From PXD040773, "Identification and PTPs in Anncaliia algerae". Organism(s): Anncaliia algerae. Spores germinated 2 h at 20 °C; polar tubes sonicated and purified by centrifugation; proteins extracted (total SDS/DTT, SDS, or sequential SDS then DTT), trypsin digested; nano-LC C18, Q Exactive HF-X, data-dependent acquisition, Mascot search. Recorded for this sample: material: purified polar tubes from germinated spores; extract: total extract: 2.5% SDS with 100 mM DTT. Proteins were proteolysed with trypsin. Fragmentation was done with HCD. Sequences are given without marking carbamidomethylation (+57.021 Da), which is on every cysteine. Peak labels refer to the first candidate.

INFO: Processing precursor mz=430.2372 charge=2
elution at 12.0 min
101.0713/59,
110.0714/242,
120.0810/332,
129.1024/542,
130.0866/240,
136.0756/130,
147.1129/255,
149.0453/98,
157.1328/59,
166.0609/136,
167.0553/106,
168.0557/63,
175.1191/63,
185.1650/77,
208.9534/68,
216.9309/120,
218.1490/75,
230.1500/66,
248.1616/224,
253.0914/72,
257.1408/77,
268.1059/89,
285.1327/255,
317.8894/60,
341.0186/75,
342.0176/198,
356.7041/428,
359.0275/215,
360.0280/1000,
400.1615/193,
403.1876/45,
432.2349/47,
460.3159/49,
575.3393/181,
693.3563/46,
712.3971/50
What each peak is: y1 at 147.1129 | y2 at 248.1616 | y4 at 460.3159 | y5 at 575.3393 | y6 at 712.3971 | y6²⁺ at 356.7041 | b2 at 285.1327 | b3 at 400.1615 | y1-H2O at 129.1024 | y1-NH3 at 130.0866 | y2-H2O at 230.1500 | a2 at 257.1408 | int HD at 253.0914 | imm H at 110.0714 | imm F at 120.0810
Proposed peptides:
1) FHDVITK (prob. 99%)
PTMs: none
Error: -0.1 ppm
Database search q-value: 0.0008
Protein: Ribosomal protein S9 (H312_00476, A0A059F4S4)
Neutral mass: 858.460 Da
Order not fixed by the main ion series: V4-I5